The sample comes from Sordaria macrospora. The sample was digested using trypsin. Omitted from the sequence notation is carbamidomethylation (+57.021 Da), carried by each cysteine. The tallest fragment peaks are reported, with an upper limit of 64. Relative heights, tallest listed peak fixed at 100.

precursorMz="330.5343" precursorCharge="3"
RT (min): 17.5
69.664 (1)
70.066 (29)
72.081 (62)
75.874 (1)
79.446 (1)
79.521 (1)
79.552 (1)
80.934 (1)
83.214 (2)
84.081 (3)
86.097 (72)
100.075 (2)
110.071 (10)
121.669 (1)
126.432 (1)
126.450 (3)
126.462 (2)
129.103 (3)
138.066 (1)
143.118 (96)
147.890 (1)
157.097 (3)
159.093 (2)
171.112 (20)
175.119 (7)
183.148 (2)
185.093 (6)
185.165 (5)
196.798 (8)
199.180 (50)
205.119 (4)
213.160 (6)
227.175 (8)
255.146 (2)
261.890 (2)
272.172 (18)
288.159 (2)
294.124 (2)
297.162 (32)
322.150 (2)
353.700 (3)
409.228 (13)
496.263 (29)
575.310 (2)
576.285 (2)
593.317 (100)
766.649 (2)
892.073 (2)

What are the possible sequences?
AVLLPSHPR [high, 99%]

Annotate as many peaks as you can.
y1 +R	175.119
y2 +P	272.172
y3 +H	409.228
y3++	205.119
y4 +S	496.263
y5 +P	593.317
y5++	297.162
y6++ +L	353.700
b2 +AV	171.112
y2-NH3	255.146
y5-H2O	575.310
y5-NH3	576.285
y5-H2O++	288.159
a2	143.118
internal-PS-CO	157.097
internal-PS	185.093
internal-VL-CO	185.165
internal-LL-CO	199.180
internal-VL	213.160
internal-LL	227.175
internal-PSH	322.150
P immonium	70.066
V immonium	72.081
L/I immonium	86.097
H immonium	110.071

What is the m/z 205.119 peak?
The m/z 205.119 peak is y3++, meaning the last 3 residues (HPR), charge 2+.

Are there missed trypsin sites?
None present.

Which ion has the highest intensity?
mz=593.317; ion=y5; description=the last 5 residues (PSHPR), charge 1+